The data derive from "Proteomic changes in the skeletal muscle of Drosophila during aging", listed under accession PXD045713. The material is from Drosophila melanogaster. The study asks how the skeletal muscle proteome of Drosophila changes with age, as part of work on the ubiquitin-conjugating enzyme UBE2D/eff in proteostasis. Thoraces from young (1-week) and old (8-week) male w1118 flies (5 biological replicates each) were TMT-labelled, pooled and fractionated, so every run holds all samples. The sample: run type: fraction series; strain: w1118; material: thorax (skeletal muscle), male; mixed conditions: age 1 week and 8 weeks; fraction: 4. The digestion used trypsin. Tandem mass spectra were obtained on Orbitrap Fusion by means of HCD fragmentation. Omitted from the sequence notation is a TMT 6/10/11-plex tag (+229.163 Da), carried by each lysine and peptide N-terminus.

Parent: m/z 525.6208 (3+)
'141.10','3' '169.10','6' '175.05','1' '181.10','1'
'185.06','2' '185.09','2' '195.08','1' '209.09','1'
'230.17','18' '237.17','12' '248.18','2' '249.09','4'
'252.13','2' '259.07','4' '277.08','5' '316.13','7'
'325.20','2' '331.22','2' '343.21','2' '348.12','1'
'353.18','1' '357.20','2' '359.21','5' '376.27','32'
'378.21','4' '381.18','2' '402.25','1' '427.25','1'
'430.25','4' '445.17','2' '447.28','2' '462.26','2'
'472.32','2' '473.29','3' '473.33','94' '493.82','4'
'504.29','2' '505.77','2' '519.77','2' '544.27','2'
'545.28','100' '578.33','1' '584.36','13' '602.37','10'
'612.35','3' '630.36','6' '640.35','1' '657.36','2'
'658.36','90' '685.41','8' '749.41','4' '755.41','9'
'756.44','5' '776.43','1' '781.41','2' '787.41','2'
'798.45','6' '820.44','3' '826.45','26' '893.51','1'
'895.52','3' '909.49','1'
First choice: EADLPAM[Oxidation]EPK
Certainty: 99%
Modifications: oxidation on M7 | Molecular formula: C63[13C]8H117N13[15N]2O22S | Explained intensity: 89% | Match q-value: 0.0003 | Protein match: Short stop, isoform H (shot, A1Z9J3)
What each peak is: 376.27: y1 | 473.33: y2 | 237.17: y2^2+ | 602.37: y3 | 749.41: y4 | 820.44: y5 | 359.21: b1 | 430.25: b2 | 545.28: b3 | 658.36: b4 | 755.41: b5 | 826.45: b6 | 584.36: y3-H2O | 685.41: y4-CH4SO | 756.44: y5-CH4SO | 640.35: b4-H2O | 909.49: b7-CH4SO | 331.22: a1 | 402.25: a2 | 630.36: a4 | 798.45: a6 | 504.29: parent-CH4SO^3+ | 141.10: internal PA-CO | 169.10: internal PA | 249.09: internal M[Oxidation]E-CO | 259.07: internal M[Oxidation]E-H2O | 277.08: internal M[Oxidation]E | 316.13: internal PAM[Oxidation] | 348.12: internal AM[Oxidation]E | 445.17: internal PAM[Oxidation]E | 230.17: tag ion